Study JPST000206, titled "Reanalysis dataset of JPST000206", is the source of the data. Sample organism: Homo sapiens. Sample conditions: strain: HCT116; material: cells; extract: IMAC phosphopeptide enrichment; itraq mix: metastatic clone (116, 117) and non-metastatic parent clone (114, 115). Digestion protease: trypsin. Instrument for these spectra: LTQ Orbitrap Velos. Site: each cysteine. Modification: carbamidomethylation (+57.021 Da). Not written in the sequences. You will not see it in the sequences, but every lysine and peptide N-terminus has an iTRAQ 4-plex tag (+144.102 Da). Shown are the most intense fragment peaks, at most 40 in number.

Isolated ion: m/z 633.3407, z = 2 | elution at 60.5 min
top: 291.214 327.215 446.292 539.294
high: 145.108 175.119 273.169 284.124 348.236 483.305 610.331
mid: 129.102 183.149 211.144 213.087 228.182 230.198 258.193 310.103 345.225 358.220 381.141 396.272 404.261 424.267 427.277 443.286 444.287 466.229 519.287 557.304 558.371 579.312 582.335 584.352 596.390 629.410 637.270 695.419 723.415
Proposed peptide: LS(ph)PDAIPGK
ID confidence: 0.99
Formula: C48[13C]6H93N12[15N]2O18P
Monoisotopic mass: 1264.6672 Da
Error: -0.3 ppm
Bonds covered: 5 of 8
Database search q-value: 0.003
Source protein: Fatty acid synthase (FASN, P49327)
Species: Homo sapiens
Measured neutral mass: 1264.667 Da
Assignments:
145.11 → tag ion
183.15 → int. IP-CO
211.14 → int. IP
213.09 → int. PD
230.20 → a1
258.19 → b1
284.12 → int. PDA
291.21 → y1
327.22 → b2-H3PO4
348.24 → y2
424.27 → b3-H3PO4
427.28 → y3-H2O
539.29 → b4-H3PO4
558.37 → y4
584.35 → parent-H3PO4^2
610.33 → b5-H3PO4
629.41 → y5
637.27 → b4
723.42 → b6-H3PO4